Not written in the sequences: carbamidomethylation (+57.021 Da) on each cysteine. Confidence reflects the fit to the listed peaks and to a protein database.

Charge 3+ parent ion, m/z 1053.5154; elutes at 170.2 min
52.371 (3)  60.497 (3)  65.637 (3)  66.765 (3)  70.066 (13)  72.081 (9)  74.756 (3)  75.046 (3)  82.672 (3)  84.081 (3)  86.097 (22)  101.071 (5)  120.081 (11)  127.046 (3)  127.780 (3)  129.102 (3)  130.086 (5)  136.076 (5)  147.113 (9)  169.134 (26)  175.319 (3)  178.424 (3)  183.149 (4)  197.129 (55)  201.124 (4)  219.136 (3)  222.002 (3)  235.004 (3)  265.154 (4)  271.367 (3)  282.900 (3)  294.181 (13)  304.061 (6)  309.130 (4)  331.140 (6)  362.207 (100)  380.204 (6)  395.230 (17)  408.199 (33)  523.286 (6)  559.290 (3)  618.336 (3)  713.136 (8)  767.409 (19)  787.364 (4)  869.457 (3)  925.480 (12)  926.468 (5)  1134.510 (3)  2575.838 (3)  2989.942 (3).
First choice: GGHGVPLSNFMNAQYFATVELGTPFQTFK [strong]
Modified residues: none; Elemental formula: C146H212N36O41S; Monoisotopic mass: 3157.5331 Da; Precursor mass error: -2.8 ppm; Explained intensity: 43%; Cleavages seen: 10 of 28; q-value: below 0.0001; Species: Cryptococcus neoformans; Observed mass: 3157.524 Da; Order not shown by the fragments: G1-G4, P6-L7, S8-Y15, F16-L21, G22-T23, P24-F25
Assigned peaks: {"70.066": "imm P", "72.081": "imm V", "84.081": "imm K-NH3", "86.097": "imm L/I", "101.071": "imm Q", "120.081": "imm F", "129.102": "y1-H2O+", "130.086": "y1-NH3+", "136.076": "imm Y", "147.113": "y1+", "294.181": "y2+", "309.130": "b4+", "380.204": "a5+", "395.230": "y3+", "408.199": "b5+", "523.286": "y4+", "559.290": "internal PLSNF", "618.336": "b7+", "767.409": "y6+", "787.364": "b15++", "925.480": "y8+"}

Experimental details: Source organism: Cryptococcus neoformans VNI. Recorded for this sample: strain: clinical isolate 2807 (VNI); material: cytoplasmic protein extract of yeast cells; medium: minimal medium. The digesting enzyme was trypsin. Run on Q Exactive HF.